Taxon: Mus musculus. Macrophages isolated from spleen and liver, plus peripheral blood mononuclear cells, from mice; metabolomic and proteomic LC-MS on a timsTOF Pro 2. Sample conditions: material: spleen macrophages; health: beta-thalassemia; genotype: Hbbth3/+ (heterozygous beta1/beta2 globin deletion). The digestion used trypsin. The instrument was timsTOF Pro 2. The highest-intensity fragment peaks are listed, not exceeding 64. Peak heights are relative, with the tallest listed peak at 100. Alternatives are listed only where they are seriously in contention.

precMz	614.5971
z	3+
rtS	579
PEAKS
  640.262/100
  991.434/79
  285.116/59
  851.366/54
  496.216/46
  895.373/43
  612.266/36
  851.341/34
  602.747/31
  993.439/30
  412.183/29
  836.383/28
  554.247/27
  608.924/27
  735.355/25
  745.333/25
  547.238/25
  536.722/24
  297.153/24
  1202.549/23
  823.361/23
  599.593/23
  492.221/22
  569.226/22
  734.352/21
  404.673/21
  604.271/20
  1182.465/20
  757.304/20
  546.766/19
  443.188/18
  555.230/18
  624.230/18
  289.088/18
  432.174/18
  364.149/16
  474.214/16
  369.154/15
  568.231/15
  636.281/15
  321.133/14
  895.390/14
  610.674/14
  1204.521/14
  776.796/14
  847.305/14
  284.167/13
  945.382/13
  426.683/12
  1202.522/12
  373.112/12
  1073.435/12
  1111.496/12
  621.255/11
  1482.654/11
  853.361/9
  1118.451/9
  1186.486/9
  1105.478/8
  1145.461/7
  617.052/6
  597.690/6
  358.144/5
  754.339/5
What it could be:
- RC[Carbamidomethyl]DHAPNPC[Carbamidomethyl]IEC[Carbamidomethyl]GQK | 0.99
Formula: C72H116N26O25S3 | Calculated monoisotopic mass: 1840.7767 Da | Error: -3.9 ppm | Intensity explained: 44% | Cleavages seen: 8 of 14 | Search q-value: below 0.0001 | From protein: Toll-like receptor 9 (Tlr9, Q9EQU3) | Residues: 257-271 | Observed mass: 1840.769 Da
Annotated peaks: 285.116 = b4++; 369.154 = b6++; 432.174 = b3+; 474.214 = y4-H2O+; 492.221 = y4+; 496.216 = y8++; 569.226 = b4+; 602.747 = b10-NH3++; 608.924 = p-NH3+++; 612.266 = a5+; 621.255 = y5+; 640.262 = b5+; 734.352 = y6+; 754.339 = y13-H2O++; 823.361 = a7+; 851.366 = b7+; 991.434 = y8+; 1105.478 = y9+; 1202.522 = y10+; 1204.521 = b10-NH3+